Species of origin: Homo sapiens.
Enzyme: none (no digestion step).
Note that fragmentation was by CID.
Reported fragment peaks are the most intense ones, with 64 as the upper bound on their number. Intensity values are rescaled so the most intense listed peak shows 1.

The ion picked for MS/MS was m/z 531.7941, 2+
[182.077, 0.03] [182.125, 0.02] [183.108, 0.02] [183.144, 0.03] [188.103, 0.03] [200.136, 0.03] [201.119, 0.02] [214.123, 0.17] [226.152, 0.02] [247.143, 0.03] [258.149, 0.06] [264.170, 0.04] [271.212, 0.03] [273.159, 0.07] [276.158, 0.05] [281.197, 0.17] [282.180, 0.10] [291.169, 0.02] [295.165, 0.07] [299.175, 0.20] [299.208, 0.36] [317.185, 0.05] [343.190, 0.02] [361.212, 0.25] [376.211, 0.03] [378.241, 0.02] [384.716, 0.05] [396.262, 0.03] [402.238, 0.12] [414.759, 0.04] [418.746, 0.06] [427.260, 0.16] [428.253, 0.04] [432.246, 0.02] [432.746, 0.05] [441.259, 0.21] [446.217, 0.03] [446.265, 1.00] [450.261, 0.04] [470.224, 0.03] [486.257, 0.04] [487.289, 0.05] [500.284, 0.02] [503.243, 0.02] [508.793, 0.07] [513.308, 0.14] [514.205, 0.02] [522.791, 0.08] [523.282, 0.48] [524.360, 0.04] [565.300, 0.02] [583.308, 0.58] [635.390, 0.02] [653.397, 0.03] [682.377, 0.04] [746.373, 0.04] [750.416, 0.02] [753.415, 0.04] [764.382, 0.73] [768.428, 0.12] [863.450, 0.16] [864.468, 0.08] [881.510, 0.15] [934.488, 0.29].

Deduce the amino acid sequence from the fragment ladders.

For precursor m/z 531.7941 and charge 2+: neutral mass 1061.574 Da.

Stepping through the y ions from the C-terminus, beginning from water plus a proton (19.018):
y2 295.165: +276.147 = a gap that fits L/I + Y (order open)
y ion 764.382: +469.217 = a stretch of undetermined residues
y ion 863.450: +99.068 = V
y ion 934.488: +71.038 = A
From the final y ion to the full peptide (MH+): 128.09 = K

Stepping through the b ions from the N-terminus, beginning from a proton (1.007):
b ion 299.208: +298.201 = a stretch of undetermined residues
b ion 396.262: +97.054 = P
b ion 524.360: +128.098 = K
b ion 653.397: +129.037 = E
b ion 768.428: +115.031 = D
b ion 881.510: +113.082 = L/I
From the end of the b ladder to the whole peptide (MH+, less water): 163.06 = Y

The matched sequence, KAVPKEDIY, has a theoretical mass of 1061.576 Da. Telling L from I takes more than these masses.

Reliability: 99%
Assignments: 271.212 -> a3+, 281.197 -> b3-H2O+, 282.180 -> b3-NH3+, 295.165 -> y2+, 299.208 -> b3+, 384.716 -> b7++, 396.262 -> b4+, 432.746 -> b8-NH3++, 441.259 -> b8++, 470.224 -> internal PKED, 486.257 -> internal KEDI, 522.791 -> precursor-H2O++, 523.282 -> precursor-NH3++, 524.360 -> b5+, 583.308 -> internal PKEDI, 635.390 -> b6-H2O+, 653.397 -> b6+, 746.373 -> y6-H2O+, 750.416 -> b7-H2O+, 764.382 -> y6+, 768.428 -> b7+, 863.450 -> y7+, 881.510 -> b8+, 934.488 -> y8+